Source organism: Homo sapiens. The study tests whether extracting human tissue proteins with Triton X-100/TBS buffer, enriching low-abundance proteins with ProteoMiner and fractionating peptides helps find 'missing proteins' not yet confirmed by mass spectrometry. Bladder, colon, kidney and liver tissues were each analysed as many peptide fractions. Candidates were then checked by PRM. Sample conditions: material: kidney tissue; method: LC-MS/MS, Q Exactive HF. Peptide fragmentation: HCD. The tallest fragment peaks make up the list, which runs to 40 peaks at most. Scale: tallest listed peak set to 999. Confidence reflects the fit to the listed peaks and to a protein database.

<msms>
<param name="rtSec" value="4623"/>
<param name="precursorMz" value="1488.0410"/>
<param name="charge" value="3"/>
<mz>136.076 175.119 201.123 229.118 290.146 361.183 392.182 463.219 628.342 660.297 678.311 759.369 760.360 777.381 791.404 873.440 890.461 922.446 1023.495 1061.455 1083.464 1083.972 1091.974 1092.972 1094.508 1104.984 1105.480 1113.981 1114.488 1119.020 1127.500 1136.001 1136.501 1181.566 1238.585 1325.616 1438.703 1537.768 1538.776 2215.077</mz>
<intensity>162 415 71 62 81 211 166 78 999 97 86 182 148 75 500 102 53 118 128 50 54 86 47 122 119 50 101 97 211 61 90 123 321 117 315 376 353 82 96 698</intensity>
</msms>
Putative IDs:
#1 IHETTYNSIM[Oxidation]KC[Carbamidomethyl]DIDIRKDLYANNVLSGGTTMYPGIADR (0.90)
Formula: C191H305N53O64S3; Mass error: -8.8 ppm; Backbone bonds with an ion: 12 of 38; Residues whose order the peaks leave open: I1-N24, G29-T30, P34-I36
Ions assigned: 136.08 -> Imm-Y, 175.12 -> y(1), 201.12 -> int(SI), 229.12 -> int(DI), 290.15 -> y(2), 361.18 -> y(3), 392.18 -> int(DLY), 463.22 -> int(DLYA), 628.34 -> y(6), 791.40 -> y(7), 922.45 -> y(8), 1023.50 -> y(9), 1181.57 -> y(11), 1238.59 -> y(12), 1325.62 -> y(13), 1438.70 -> y(14), 1537.77 -> y(15), 1538.78 -> y(15) isotope